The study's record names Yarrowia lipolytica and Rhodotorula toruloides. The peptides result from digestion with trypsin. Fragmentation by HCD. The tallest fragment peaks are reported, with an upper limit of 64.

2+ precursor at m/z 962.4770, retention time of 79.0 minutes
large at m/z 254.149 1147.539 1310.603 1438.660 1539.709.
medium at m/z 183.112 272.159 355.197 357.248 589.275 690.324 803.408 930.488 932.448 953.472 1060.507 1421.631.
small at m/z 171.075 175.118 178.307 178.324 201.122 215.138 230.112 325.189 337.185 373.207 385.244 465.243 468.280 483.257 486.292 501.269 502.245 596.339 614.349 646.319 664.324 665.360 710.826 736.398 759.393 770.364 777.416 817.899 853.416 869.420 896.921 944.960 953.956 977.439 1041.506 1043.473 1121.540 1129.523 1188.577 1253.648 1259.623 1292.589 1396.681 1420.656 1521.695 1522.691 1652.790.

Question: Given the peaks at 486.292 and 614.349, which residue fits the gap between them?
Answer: The gap equals 128.057 and corresponds to glutamine (Q), which has a residue mass of 128.059.

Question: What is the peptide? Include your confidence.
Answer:
#1 ISALTQYSQELTSC(+125.05)VR, probability 99%

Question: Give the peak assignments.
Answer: {"y1": 175.118, "y3": 502.245, "y4": 589.275, "y5": 690.324, "y6": 803.408, "y7": 932.448, "y8": 1060.507, "y9": 1147.539, "y10": 1310.603, "y11": 1438.660, "y12": 1539.709, "y12++": 770.364, "y13": 1652.790, "b2": 201.122, "b3": 272.159, "b4": 385.244, "b5": 486.292, "b6": 614.349, "b7": 777.416, "b10": 1121.540, "y8-NH3": 1043.473, "y9-H2O": 1129.523, "y10-H2O": 1292.589, "y11-H2O": 1420.656, "y11-NH3": 1421.631, "y11-H2O++": 710.826, "y12-H2O": 1521.695, "y12-NH3": 1522.691, "y13-H2O++": 817.899, "y14-H2O++": 853.416, "y15-H2O++": 896.921, "b2-H2O": 183.112, "b3-H2O": 254.149, "b5-H2O": 468.280, "b6-H2O": 596.339, "a4": 357.248, "prec-H2O++": 953.472, "prec-NH3++": 953.956, "int. LT": 215.138, "int. TQ": 230.112, "int. SALT": 373.207}

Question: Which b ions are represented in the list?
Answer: b2, b3, b4, b5, b6, b7 and b10.

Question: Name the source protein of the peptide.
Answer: RHTO0S03e03180g1_1 (RHTO0S_03e03180g, A0A061ALR3, Rhodotorula toruloides), residues 278 to 293; number of other genes with the same peptide: 1.